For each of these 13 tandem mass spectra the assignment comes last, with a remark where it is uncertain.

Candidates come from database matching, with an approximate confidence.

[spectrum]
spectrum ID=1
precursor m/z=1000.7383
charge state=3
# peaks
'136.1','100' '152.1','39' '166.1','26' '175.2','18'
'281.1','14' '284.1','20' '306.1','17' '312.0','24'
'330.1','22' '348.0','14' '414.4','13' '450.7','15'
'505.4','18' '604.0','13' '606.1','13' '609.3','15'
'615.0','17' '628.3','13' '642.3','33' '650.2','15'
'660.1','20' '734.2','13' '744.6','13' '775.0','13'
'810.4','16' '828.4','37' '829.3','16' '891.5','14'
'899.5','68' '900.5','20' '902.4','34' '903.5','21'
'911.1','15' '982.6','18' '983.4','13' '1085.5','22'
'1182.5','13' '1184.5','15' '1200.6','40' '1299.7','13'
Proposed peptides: no peptide assigned
Observed mass: 2999.193 Da

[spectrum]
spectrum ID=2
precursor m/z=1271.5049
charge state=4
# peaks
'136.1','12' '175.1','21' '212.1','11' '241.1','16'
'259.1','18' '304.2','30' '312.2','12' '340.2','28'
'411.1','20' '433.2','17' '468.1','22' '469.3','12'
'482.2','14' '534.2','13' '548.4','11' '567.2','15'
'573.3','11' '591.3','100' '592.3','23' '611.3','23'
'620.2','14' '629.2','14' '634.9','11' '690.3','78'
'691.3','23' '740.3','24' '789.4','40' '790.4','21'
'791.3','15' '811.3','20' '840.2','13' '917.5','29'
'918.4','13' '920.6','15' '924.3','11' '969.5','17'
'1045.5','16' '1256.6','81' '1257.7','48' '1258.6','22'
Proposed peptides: no peptide assigned
Observed mass: 5081.990 Da

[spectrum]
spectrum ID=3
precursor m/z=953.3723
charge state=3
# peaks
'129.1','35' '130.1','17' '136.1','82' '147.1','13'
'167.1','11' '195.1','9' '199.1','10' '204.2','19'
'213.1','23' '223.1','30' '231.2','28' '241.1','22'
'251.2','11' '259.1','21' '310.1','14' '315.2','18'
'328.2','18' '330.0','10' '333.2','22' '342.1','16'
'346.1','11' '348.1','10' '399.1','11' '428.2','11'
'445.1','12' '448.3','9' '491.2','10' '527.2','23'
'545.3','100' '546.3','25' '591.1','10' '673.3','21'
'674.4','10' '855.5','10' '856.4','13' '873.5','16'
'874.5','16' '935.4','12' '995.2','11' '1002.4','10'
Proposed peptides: unidentified
Observed mass: 2857.095 Da

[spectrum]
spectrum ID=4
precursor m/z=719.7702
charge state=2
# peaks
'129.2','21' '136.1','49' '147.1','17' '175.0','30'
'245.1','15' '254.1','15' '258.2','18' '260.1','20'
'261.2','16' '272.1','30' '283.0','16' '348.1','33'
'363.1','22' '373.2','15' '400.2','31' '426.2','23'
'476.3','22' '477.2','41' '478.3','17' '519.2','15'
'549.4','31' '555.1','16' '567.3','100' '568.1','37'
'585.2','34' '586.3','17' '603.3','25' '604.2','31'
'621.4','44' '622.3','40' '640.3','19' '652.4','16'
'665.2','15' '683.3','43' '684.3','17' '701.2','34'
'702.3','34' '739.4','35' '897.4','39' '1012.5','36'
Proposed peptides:
* S[+79.9663]TSADSASSSDTSR 40%
* ST[+79.9663]SADSASSSDTSR 35%
* STS[+79.9663]ADSASSSDTSR 20%
Protein: Serine/arginine repetitive matrix protein 2 (Srrm2, Q8BTI8)
Observed mass: 1437.526 Da
Annotated peaks for the leading candidate: 897.4 is y9, 1012.5 is y10, 739.4 is y7, 175.0 is y1, 363.1 is y3, 258.2 is b3-H3PO4, 652.4 is y6, 245.1 is y2-NH3

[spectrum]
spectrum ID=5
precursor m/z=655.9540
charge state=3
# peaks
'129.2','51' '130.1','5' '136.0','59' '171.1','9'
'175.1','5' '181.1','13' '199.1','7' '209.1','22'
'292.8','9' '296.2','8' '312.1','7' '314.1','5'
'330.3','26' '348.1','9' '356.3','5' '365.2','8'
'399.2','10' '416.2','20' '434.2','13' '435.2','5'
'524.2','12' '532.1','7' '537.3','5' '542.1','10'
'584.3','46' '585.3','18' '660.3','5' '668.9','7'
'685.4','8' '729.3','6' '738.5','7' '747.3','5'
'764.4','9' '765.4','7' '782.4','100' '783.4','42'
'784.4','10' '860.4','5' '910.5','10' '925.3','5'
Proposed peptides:
* HASS[+79.9663]S[+79.9663]PESLKPTPAPGSR 70%
* HAS[+79.9663]SS[+79.9663]PESLKPTPAPGSR 20%
* HASSS[+79.9663]PES[+79.9663]LKPTPAPGSR 5%
Protein: Serine/arginine repetitive matrix protein 2 (Srrm2, Q8BTI8)
Observed mass: 1964.840 Da
Annotated peaks for the leading candidate: 782.4 is y8, 584.3 is y6, 783.4 is y8 13C, 209.1 is b2, 416.2 is y4, 585.3 is y6 13C, 181.1 is a2, 399.2 is y4-NH3, 910.5 is y9, 764.4 is y8-H2O, 292.8 is y6^2+, 685.4 is y7, 365.2 is b4-H3PO4, 296.2 is b3, 668.9 is y13^2+, 532.1 is b5-H3PO4, 925.3 is b8-H2O, 175.1 is y1

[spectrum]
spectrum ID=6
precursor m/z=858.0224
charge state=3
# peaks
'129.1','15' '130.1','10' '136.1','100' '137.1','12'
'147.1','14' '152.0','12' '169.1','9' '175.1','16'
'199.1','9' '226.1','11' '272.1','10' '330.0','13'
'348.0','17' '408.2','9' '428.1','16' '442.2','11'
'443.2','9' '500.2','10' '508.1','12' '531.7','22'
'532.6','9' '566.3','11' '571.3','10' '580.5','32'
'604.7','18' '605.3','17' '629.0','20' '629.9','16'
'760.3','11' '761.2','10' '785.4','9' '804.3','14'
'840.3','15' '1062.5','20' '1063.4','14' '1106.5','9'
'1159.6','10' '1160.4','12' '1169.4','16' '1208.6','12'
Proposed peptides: unidentified
Observed mass: 2571.045 Da

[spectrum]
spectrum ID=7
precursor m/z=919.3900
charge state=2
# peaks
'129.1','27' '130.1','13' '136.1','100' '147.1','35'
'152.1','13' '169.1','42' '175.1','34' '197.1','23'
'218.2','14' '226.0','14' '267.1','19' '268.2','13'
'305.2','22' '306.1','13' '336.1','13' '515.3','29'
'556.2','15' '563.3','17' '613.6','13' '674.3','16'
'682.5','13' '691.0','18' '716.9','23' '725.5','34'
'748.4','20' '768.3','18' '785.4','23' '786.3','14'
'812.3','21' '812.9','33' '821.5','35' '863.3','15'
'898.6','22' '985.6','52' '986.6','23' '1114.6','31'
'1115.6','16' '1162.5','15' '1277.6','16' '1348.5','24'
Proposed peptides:
* SSS[+79.9663]S[+79.9663]SQESLNRPLSAK 35%
* SSS[+79.9663]SS[+79.9663]QESLNRPLSAK 20%
* SSSS[+79.9663]S[+79.9663]QESLNRPLSAK 20%
Observed mass: 1836.765 Da
Annotated peaks for the leading candidate: 985.6 is y9, 147.1 is a2 or y1, 175.1 is b2, 1114.6 is y10, 515.3 is y5, 129.1 is y1-H2O, 785.4 is y7, 986.6 is y9 13C, 898.6 is y8, 305.2 is y3, 1115.6 is y10 13C, 218.2 is y2, 786.3 is y7 13C

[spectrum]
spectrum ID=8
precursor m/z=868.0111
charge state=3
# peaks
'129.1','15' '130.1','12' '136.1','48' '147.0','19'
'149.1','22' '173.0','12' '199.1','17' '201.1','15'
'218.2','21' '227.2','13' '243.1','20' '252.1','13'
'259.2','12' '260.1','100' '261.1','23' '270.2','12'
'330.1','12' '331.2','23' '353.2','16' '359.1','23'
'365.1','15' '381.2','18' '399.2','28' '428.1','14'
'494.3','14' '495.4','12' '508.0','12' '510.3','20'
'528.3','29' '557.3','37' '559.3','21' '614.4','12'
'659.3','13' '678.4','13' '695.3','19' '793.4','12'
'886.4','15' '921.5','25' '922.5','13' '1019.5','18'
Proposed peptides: no reliable match
Observed mass: 2601.011 Da

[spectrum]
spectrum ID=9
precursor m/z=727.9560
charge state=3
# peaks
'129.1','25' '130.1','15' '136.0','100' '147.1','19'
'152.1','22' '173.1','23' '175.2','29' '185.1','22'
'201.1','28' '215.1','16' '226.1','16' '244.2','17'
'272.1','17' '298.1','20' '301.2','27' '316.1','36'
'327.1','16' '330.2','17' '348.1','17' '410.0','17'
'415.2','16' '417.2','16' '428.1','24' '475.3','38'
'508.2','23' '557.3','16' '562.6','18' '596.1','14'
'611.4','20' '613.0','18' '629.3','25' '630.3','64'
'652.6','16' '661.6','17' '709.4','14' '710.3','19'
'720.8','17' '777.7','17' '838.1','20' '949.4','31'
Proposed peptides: not identified
Observed mass: 2180.846 Da

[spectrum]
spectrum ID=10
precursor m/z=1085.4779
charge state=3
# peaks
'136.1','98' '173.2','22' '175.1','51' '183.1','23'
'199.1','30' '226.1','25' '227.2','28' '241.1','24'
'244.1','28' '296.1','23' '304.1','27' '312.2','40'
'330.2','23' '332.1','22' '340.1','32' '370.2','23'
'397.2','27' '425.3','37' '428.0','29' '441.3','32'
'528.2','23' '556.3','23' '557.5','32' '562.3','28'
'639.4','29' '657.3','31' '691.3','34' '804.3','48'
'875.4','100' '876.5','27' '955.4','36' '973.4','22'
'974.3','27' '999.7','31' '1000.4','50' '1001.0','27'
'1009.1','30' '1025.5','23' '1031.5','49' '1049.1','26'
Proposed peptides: no reliable match
Observed mass: 3253.412 Da

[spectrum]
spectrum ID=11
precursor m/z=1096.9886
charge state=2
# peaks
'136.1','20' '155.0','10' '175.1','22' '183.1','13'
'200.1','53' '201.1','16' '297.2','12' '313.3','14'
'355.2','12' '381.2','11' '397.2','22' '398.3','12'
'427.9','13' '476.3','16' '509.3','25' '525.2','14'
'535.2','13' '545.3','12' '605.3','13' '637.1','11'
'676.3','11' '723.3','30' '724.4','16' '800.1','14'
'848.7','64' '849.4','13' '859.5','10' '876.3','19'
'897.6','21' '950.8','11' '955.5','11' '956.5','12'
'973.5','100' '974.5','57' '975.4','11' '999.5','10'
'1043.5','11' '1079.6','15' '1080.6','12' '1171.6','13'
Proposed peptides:
* AQLSPPSDQES[+79.9663]PPSSETSIR 85%
* AQLSPPS[+79.9663]DQESPPSSETSIR 10%
Modified residues: phosphorylation on S11
Chemical formula: C87H142N25O39P
Precursor error: -0.4 ppm
Backbone bonds with an ion: 8 of 19
Protein: Chloride channel protein 2 (Clcn2, Q9R0A1)
Observed mass: 2191.963 Da
Residues whose order the peaks leave open: A1-Q2, P5-S11, P13-S15, T17-I19
Annotated peaks for the leading candidate: 973.5 is y9, 848.7 is y16-H3PO4^2+ or y15^2+, 974.5 is y9 13C, 200.1 is b2, 175.1 is y1, 897.6 is y16^2+, 876.3 is y8, 476.3 is y4, 800.1 is y15-H3PO4^2+ or y14^2+, 313.3 is b3, 605.3 is y5, 183.1 is b2-NH3, 1171.6 is y11-H3PO4, 956.5 is y9-NH3, 955.5 is y9-H2O

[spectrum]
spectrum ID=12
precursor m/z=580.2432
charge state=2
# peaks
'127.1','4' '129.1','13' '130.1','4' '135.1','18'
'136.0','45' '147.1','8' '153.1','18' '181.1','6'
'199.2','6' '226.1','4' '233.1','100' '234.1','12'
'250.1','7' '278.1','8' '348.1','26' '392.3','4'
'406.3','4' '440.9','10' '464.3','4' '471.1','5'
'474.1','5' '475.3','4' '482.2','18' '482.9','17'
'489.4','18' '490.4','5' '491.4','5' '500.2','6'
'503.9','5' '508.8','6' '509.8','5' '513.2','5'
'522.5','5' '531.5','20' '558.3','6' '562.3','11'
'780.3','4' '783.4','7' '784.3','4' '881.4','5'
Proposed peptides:
* T[+79.9663]PPKS[+79.9663]PSASK 95%
Modified residues: phosphorylation on T1 and phosphorylation on S5
Chemical formula: C43H76N12O21P2
Precursor error: -0.4 ppm
Backbone bonds with an ion: 4 of 9
Protein: Microtubule-associated protein tau (Mapt, P10637)
Observed mass: 1158.472 Da
Residues whose order the peaks leave open: T1-P2, P3-S5, S7-S9
Annotated peaks: 348.1 is a3, 531.5 is prec-H3PO4^2+, 489.4 is y5, 129.1 is y1-H2O, 440.9 is y9-H3PO4^2+, 147.1 is y1, 278.1 is b3-H3PO4, 783.4 is y8-H3PO4, 558.3 is y6-H3PO4, 181.1 is b2-H3PO4, 490.4 is y5 13C, 881.4 is y8, 392.3 is y4, 406.3 is b4-H3PO4

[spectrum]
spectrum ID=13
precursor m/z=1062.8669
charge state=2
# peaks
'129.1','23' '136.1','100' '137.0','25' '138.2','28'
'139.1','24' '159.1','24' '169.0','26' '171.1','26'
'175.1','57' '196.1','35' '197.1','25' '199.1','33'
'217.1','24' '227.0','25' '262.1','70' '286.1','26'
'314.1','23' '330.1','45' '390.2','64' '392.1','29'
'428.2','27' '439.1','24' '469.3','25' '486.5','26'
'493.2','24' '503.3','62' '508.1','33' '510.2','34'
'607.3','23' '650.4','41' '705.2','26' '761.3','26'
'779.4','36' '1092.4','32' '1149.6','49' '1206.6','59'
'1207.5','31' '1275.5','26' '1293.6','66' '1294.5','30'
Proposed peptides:
* VNS[+79.9663]S[+79.9663]GESGGES[+79.9663]DEFLQSR 90%
Modified residues: phosphorylation on S3, phosphorylation on S4 and phosphorylation on S11
Chemical formula: C75H120N23O43P3
Precursor error: +3.3 ppm
Backbone bonds with an ion: 6 of 17
Protein: Eukaryotic translation initiation factor 5B (Eif5b, Q05D44)
Observed mass: 2123.719 Da
Residues whose order the peaks leave open: V1-D12
Annotated peaks: 262.1 is y2, 1293.6 is y12-H3PO4, 390.2 is y3, 503.3 is y4, 1206.6 is y11-H3PO4, 175.1 is y1, 1149.6 is y10-H3PO4, 650.4 is y5, 779.4 is y6, 196.1 is b2-H2O, 1092.4 is y9-H3PO4, 1207.5 is y11-H3PO4 13C, 1294.5 is y12-H3PO4 13C, 761.3 is y6-H2O

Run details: organism=Mus musculus. The measurements were made on Orbitrap Fusion Lumos. Expect fragment mass errors of up to 0.5 m/z.